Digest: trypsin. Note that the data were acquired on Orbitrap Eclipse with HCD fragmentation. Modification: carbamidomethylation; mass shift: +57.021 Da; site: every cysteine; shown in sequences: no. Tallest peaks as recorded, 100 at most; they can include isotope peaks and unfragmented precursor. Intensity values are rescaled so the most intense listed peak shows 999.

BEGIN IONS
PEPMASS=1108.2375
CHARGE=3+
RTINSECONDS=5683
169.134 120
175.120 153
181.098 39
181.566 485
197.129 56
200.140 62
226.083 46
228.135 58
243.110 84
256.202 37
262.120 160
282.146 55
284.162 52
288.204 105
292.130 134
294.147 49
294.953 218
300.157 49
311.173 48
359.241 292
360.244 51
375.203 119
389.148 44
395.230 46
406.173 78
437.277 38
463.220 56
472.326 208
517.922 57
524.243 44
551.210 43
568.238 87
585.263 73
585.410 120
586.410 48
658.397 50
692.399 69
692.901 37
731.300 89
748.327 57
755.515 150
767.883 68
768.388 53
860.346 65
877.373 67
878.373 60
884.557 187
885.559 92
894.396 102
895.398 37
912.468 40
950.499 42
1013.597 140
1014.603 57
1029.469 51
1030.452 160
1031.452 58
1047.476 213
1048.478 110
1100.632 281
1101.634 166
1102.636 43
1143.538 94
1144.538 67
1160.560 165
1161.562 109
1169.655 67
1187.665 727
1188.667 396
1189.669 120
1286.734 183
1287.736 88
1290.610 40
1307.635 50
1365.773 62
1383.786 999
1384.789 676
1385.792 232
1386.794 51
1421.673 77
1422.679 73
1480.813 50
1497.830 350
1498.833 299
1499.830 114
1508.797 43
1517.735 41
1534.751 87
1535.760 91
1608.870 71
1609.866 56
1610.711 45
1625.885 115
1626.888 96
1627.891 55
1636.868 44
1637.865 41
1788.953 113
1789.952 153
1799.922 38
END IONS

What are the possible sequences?
1. LGGENNYEK[Acetyl]IFNIYQNPVSSEEK[Acetyl]IIALR 0.90

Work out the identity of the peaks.
175.120 -> y1 +R, 288.204 -> y2 +L, 359.241 -> y3 +A, 472.326 -> y4 +I, 585.410 -> y5 +I, 755.515 -> y6 +K[Acetyl], 884.557 -> y7 +E, 1013.597 -> y8 +E, 1100.632 -> y9 +S, 1187.665 -> y10 +S, 1286.734 -> y11 +V, 1383.786 -> y12 +P, 692.399 -> y12^2, 1497.830 -> y13 +N, 1625.885 -> y14 +Q, 1788.953 -> y15 +Y, 228.135 -> b3 +LGG, 585.263 -> b6 +ENN, 748.327 -> b7 +Y, 877.373 -> b8 +E, 1047.476 -> b9 +K[Acetyl], 524.243 -> b9^2, 1160.560 -> b10 +I, 1307.635 -> b11 +F, 1421.673 -> b12 +N, 1534.751 -> b13 +I, 767.883 -> b13^2, 1169.655 -> y10-H2O, 1365.773 -> y12-H2O, 1480.813 -> y13-NH3, 1608.870 -> y14-NH3, 568.238 -> b6-NH3, 731.300 -> b7-NH3, 860.346 -> b8-NH3, 1029.469 -> b9-H2O, 1030.452 -> b9-NH3, 1143.538 -> b10-NH3, 1290.610 -> b11-NH3, 1517.735 -> b13-NH3, 200.140 -> a3, 169.134 -> internal-PV-CO, 197.129 -> internal-PV, 243.110 -> internal-QN, 262.120 -> internal-FN, 282.146 -> internal-EK[Acetyl]-H2O, 284.162 -> internal-PVS, 292.130 -> internal-YQ, 300.157 -> internal-EK[Acetyl], 311.173 -> internal-NPV, 375.203 -> internal-IFN, 406.173 -> internal-YQN, 463.220 -> internal-YEK[Acetyl], 360.244 -> y3 M+1, 586.410 -> y5 M+1, 692.901 -> y12^2 M+1, 768.388 -> b13^2 M+1, 878.373 -> b8 M+1, 885.559 -> y7 M+1, 1014.603 -> y8 M+1, 1031.452 -> b9-NH3 M+1, 1048.478 -> b9 M+1, 1101.634 -> y9 M+1, 1102.636 -> y9 M+2, 1144.538 -> b10-NH3 M+1, 1161.562 -> b10 M+1, 1188.667 -> y10 M+1, 1189.669 -> y10 M+2, 1287.736 -> y11 M+1, 1384.789 -> y12 M+1, 1385.792 -> y12 M+2, 1386.794 -> y12 M+3, 1422.679 -> b12 M+1, 1498.833 -> y13 M+1, 1499.830 -> y13 M+2, 1535.760 -> b13 M+1, 1609.866 -> y14-NH3 M+1, 1626.888 -> y14 M+1, 1627.891 -> y14 M+2, 1789.952 -> y15 M+1

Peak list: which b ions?
b3, b6, b7, b8, b9, b10, b11, b12 and b13.

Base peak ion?
The signal at m/z 1383.786 is annotated y12: the last 12 residues (PVSSEEKIIALR), charge 1+.

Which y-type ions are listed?
y1, y2, y3, y4, y5, y6, y7, y8, y9, y10, y11, y12, y13, y14 and y15.

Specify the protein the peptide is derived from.
Alanine/arginine aminopeptidase (AAP1, P37898), residues 694 to 721.